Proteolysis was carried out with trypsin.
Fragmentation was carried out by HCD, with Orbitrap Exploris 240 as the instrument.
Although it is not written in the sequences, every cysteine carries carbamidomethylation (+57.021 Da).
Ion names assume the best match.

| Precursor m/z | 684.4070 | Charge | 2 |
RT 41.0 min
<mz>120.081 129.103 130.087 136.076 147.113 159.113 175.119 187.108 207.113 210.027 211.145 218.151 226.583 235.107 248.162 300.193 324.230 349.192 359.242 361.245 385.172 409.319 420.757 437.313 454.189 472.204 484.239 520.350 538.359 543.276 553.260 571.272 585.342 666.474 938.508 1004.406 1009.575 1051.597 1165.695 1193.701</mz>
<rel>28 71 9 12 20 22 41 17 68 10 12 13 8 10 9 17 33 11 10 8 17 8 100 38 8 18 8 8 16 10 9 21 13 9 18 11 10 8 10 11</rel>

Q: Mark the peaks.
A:
- y1 +R, 175.119
- y3 +AL, 359.242
- y5 +PE, 585.342
- y7²⁺ +VR, 420.757
- b2 +SV, 187.108
- b3 +L, 300.193
- b9, 1009.575
- b11 +AL, 1193.701
- y8-NH3, 938.508
- y9-NH3, 1051.597
- a2, 159.113
- a11, 1165.695

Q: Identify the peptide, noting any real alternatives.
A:
1) SVLIDVRPEALR [99%]

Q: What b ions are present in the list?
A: b2, b3, b9 and b11.

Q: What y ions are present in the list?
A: y1, y3, y5 and y7.

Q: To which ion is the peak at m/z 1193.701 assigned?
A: Ion: b11. m/z: 1193.701. Corresponds to the first 11 residues (SVLIDVRPEAL), charge 1+.